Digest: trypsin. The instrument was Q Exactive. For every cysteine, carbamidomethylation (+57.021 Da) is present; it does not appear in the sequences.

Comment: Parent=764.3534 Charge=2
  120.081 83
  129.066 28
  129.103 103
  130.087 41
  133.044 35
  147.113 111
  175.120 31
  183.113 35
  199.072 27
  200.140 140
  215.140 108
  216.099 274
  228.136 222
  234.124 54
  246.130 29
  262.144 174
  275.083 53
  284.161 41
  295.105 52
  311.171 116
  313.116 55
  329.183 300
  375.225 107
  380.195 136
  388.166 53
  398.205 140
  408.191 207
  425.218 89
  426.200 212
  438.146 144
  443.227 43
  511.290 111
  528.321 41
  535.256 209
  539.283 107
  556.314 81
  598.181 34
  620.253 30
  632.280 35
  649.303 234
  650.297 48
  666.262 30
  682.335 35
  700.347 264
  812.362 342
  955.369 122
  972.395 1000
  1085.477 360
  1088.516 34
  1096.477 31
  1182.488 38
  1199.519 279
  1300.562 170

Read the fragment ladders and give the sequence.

The precursor ion at m/z 764.3534 carries charge 2+, so its neutral mass is 1526.692 Da.

Reading the y ions from the C-terminus, with water plus a proton (19.018) as the start:
y1 147.113: +128.095 = K
y2 262.144: +115.031 = D
y3 375.225: +113.081 = L/I
y4 535.256: +160.031 = C(+57.02)
y5 649.303: +114.047 = N
y6 812.362: +163.059 = Y
y7 972.395: +160.033 = C(+57.02)
y8 1085.477: +113.082 = L/I
y9 1199.519: +114.042 = N
y10 1300.562: +101.043 = T
From the last y ion to the whole peptide (MH+): 227.14 = maybe A + R, or L/I + N, or Q + V; order not shown

Starting from a proton (1.007), the b series reads from the N-terminus:
b(n) 228.136: +227.129 = maybe A + R, or L/I + N, or Q + V; order not shown
b(n) 329.183: +101.047 = T
b(n) 443.227: +114.044 = N
b(n) 556.314: +113.087 = L/I

Sequence with mass gaps: <gap 227.129>TNLCYNCLDK. Read L as L or I.

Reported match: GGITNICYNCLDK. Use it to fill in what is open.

GGI accounts for the 227.129 gap (calc. 227.127).
The peptide's calculated mass is 1526.686 Da.

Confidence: 0.99
Labelled peaks: 129.103 y1-H2O+, 130.087 y1-NH3+, 133.044 imm. C(cam), 147.113 y1+, 200.140 a3+, 215.140 IT internal, 216.099 TN internal, 228.136 b3+, 262.144 y2+, 275.083 NC internal, 311.171 b4-H2O+, 329.183 b4+, 375.225 y3+, 388.166 NIC internal, 425.218 b5-H2O+, 426.200 b5-NH3+, 438.146 CYN internal, 443.227 b5+, 535.256 y4+, 539.283 b6-NH3+, 556.314 b6+, 598.181 CYNC internal, 632.280 y5-NH3+, 649.303 y5+, 812.362 y6+, 955.369 y7-NH3+, 972.395 y7+, 1085.477 y8+, 1182.488 y9-NH3+, 1199.519 y9+, 1300.562 y10+